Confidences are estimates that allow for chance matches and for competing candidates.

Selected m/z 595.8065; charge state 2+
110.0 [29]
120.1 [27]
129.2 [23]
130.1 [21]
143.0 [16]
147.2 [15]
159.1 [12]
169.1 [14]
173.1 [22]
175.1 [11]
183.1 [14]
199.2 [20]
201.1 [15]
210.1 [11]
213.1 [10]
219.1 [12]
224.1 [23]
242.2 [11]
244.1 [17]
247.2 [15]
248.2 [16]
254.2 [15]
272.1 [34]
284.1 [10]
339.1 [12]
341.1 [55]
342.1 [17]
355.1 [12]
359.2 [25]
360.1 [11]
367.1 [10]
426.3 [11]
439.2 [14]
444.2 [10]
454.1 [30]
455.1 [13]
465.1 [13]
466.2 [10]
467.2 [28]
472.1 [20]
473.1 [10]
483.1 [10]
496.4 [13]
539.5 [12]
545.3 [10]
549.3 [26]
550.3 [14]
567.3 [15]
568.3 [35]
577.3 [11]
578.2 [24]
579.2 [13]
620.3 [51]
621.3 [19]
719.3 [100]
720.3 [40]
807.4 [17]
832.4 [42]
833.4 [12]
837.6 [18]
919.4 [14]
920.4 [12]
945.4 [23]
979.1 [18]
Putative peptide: [+27.9949]-GWSIVASDVTK
Confidence: 0.75
Competing matches: nothing close
What each peak is:
  719.3 y7
  341.1 b3-H2O
  620.3 y6
  832.4 y8
  720.3 y7 13C
  272.1 b2
  454.1 b4-H2O
  549.3 y5
  359.2 b3
  472.1 b4
  621.3 y6 13C
  244.1 a2
  248.2 y2
  147.2 y1
  919.4 y9
  833.4 y8 13C
  159.1 imm. W
  444.2 a4 or y4-H2O

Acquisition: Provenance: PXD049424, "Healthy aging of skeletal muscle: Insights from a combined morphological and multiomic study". The sample material stems from Homo sapiens. Conditions of this sample: material: skeletal muscle biopsy; clinical group: healthy (no neuromuscular disorder); extract: whole tissue protein lysate, tryptic digest. Digested with trypsin. Fragment spectra were generated by HCD and measured on Orbitrap Fusion Lumos. Fragment tolerance: 0.5 m/z.